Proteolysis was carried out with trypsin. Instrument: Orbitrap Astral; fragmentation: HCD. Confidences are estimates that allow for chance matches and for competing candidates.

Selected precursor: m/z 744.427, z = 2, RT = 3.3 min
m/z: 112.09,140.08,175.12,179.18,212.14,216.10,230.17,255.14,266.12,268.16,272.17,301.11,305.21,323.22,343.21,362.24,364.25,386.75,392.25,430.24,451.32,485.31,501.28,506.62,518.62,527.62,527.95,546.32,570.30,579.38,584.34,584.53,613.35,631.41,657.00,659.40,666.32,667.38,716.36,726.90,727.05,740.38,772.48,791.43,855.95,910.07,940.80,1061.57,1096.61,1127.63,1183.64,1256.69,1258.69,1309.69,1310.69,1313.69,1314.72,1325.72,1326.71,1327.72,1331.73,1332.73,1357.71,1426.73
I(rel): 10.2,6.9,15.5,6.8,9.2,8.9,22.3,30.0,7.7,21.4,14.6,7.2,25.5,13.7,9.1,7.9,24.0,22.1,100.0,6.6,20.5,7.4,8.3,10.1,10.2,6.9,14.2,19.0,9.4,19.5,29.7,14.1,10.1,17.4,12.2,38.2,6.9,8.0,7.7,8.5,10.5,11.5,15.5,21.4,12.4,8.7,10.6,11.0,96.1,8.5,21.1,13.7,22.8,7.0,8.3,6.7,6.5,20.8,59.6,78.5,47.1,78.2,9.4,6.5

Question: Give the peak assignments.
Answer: y1 (175.12), y2 (272.17), y3 (343.21), y4 (430.24), y5 (501.28), y7 (716.36), y11 (1096.61), b1 (392.25), b3 (546.32), b4 (659.40), b5 (772.48), y2-NH3 (255.14), b9-H2O (1127.63), a1 (364.25), a4 (631.41), int(PGI) (268.16), immonium R-NH3 (112.09), intact tag (305.21)

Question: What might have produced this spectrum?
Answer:
* (tmtpro)-SPGIISQASAPR	0.99